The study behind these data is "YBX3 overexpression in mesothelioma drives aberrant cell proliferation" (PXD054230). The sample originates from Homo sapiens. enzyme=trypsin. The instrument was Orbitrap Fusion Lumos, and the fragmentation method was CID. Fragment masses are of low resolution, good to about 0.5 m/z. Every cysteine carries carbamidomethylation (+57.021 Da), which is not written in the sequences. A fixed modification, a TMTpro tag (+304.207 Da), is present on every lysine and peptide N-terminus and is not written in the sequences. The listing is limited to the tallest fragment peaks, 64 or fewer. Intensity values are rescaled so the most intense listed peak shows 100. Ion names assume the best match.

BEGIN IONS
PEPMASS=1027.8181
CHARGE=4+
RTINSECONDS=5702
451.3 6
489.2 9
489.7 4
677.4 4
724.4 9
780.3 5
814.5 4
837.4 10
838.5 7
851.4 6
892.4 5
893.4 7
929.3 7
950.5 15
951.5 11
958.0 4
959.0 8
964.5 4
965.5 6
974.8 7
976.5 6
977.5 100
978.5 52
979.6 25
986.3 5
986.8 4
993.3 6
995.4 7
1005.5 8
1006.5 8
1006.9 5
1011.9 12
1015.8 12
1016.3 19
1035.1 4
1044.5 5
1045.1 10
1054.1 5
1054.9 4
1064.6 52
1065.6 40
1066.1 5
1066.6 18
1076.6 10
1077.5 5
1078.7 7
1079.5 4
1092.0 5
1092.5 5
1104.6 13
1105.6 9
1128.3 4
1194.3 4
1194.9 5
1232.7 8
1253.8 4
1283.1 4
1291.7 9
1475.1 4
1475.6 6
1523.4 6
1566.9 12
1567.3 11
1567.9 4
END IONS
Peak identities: 451.3 = y1 +K | 977.5 = y6 | 489.2 = y6(2+) | 1076.6 = y7 +V | 1015.8 = y23(3+) | 724.4 = b4 | 837.4 = b5 +I | 950.5 = b6 +I | 1064.6 = b7 +N | 958.0 = b15(2+) | 1078.7 = b18(2+) +IGA | 677.4 = y3-NH3 | 1005.5 = b16-H2O(2+) | 951.5 = b6 iso1 | 978.5 = y6 iso1 | 1065.6 = b7 iso1 | 1077.5 = y7 iso1
Possible peptides: {"NFSAIINPPQACILAIGASEDKLVPADNEK": 0.60, "something unlisted": 0.40}